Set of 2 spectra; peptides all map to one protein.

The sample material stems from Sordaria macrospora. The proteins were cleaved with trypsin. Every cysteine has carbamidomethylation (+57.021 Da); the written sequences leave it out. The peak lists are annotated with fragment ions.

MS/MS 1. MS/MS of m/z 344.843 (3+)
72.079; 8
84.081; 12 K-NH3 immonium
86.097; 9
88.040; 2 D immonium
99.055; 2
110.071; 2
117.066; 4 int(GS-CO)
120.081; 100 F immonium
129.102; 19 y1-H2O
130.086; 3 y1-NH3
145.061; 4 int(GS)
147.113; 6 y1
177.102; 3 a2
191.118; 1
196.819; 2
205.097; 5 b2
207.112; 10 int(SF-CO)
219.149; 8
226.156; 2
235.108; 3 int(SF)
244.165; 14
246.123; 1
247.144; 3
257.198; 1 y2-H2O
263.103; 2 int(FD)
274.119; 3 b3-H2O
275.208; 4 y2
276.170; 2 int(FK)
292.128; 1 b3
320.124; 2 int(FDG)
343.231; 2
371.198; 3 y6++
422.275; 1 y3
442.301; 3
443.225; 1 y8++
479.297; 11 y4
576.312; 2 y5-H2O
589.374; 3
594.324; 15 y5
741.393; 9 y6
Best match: FGSFDGFKK (confidence 99%)

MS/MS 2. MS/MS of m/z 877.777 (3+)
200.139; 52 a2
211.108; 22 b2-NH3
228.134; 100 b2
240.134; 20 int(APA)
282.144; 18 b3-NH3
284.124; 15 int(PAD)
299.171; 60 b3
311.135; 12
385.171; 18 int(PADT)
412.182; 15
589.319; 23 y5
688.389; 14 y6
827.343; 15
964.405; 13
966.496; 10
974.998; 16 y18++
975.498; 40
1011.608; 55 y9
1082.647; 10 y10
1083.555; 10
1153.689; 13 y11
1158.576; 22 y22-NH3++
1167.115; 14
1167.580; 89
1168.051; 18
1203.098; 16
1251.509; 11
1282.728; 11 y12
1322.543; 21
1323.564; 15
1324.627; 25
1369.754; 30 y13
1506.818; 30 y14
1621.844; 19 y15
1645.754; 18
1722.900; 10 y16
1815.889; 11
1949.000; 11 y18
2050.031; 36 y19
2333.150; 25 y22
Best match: NLAPADTPETN[Deamidated]HSEAAPLLVAEIEK (confidence 98%)

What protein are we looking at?
Superoxide dismutase (SMACR_03915, A0A8S9A464).

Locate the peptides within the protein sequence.
NLAPADTPETNHSEAAPLLVAEIEK (112-136), FGSFDGFKK (138-146).

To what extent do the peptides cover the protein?
The coverage comes to 34 of 247 residues, or 14%.